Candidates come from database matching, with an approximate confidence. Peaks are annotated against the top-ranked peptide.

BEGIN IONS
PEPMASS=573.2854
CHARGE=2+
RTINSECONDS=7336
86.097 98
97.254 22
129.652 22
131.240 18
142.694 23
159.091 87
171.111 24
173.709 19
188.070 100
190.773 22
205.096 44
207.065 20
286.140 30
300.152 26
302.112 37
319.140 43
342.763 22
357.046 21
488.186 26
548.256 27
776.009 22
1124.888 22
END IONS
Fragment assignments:
ion	m/z
y1 +W	205.096
y2 +N	319.140
b2 +IG	171.111
b3 +E	300.152
y2-17	302.112
y3-17	488.186
int. GEV	286.140
immonium L/I	86.097
immonium W	159.091
Likeliest peptide: IGEVELWNW (99%)
Theoretical neutral mass: 1144.5553 Da
Bond coverage: 4 of 8
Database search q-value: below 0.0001
Protein match: YhdL (BATR1942_02375, A0ABN3ZB98)
Observed mass: 1144.556 Da
Order not fixed by the main ion series: I1-G2, V4-W7

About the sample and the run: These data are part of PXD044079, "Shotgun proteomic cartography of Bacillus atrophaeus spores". Origin (species): Bacillus atrophaeus ATCC 9372. Experimental condition: strain: ATCC 9372; material: spores; extract: SDS-PAGE single band, trypsin digest. Digestion enzyme: trypsin. MS instrument: Q Exactive HF.